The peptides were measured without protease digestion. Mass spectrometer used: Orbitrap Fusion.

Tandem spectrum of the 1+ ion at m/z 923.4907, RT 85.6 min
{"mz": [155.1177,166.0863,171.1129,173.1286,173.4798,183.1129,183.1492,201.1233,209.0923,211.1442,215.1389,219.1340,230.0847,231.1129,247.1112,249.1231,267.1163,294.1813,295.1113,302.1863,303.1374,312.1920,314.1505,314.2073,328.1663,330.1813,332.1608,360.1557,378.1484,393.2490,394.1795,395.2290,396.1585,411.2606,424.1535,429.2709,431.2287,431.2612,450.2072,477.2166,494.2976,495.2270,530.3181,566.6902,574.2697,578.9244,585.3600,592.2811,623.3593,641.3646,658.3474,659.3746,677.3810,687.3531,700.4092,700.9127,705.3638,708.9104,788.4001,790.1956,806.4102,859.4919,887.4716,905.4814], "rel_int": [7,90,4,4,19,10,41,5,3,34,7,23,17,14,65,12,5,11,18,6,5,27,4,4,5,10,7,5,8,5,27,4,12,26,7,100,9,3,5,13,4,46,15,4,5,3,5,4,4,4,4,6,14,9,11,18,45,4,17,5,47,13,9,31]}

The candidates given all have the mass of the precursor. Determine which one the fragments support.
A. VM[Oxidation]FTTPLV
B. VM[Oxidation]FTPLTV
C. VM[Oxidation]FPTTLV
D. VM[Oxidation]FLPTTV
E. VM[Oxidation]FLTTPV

Candidate B: VM[Oxidation]FTPLTV. Matching b and y ions: 7 for A, 10 for B, 6 for C, 7 for D and 6 for E.

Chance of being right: 0.99
Peaks accounted for: 219.1340 [y2 +TV], 429.2709 [y4 +PL], 530.3181 [y5 +T], 677.3810 [y6 +F], 247.1112 [b2 +VM[Oxidation]], 394.1795 [b3 +F], 495.2270 [b4 +T], 592.2811 [b5 +P], 705.3638 [b6 +L], 806.4102 [b7 +T], 201.1233 [y2-H2O], 314.2073 [y3-H2O], 411.2606 [y4-H2O], 659.3746 [y6-H2O], 183.1129 [b2-CH4SO], 330.1813 [b3-CH4SO], 431.2287 [b4-CH4SO], 477.2166 [b4-H2O], 574.2697 [b5-H2O], 641.3646 [b6-CH4SO], 687.3531 [b6-H2O], 788.4001 [b7-H2O], 859.4919 [parent-CH4SO], 905.4814 [parent-H2O], 183.1492 [int. PL-CO], 211.1442 [int. PL], 215.1389 [int. LT], 231.1129 [int. FT-H2O], 249.1231 [int. FT], 267.1163 [int. M[Oxidation]F-CO], 294.1813 [int. TPL-H2O], 295.1113 [int. M[Oxidation]F], 312.1920 [int. TPL], 378.1484 [int. M[Oxidation]FT-H2O], 396.1585 [int. M[Oxidation]FT]